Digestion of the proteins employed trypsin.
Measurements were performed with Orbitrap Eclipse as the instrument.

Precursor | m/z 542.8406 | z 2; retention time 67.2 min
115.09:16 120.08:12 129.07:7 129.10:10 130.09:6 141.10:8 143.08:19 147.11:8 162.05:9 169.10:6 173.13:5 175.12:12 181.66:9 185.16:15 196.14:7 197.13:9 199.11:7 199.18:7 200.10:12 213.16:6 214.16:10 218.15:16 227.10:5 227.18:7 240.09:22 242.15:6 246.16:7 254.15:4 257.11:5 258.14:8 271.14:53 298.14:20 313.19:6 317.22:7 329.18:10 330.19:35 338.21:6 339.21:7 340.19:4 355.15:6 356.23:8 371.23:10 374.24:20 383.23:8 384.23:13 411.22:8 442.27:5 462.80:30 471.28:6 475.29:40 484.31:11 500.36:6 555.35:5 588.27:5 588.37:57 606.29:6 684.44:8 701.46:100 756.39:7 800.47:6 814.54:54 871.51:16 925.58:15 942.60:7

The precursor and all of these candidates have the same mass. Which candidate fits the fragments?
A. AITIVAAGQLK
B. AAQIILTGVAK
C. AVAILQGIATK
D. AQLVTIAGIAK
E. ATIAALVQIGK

Option: B; peptide: AAQIILTGVAK.

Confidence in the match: secure
Interpreted peaks:
| m/z | ion |
|---|---|
| 115.09 | a2 |
| 129.10 | y1-18 |
| 130.09 | y1-17 |
| 143.08 | b2 |
| 147.11 | y1 |
| 199.18 | internal-II-28 |
| 200.10 | internal-AQ |
| 214.16 | internal-QI-28 |
| 218.15 | y2 |
| 227.18 | internal-II |
| 242.15 | internal-QI |
| 258.14 | internal-TGV |
| 271.14 | b3 |
| 313.19 | internal-AQI |
| 317.22 | y3 |
| 329.18 | internal-TGVA |
| 356.23 | y4-18 |
| 371.23 | internal-LTGV |
| 374.24 | y4 |
| 384.23 | b4 |
| 462.80 | y9-18(2+) |
| 475.29 | y5 |
| 588.37 | y6 |
| 701.46 | y7 |
| 814.54 | y8 |
| 925.58 | y9-17 |
| 942.60 | y9 |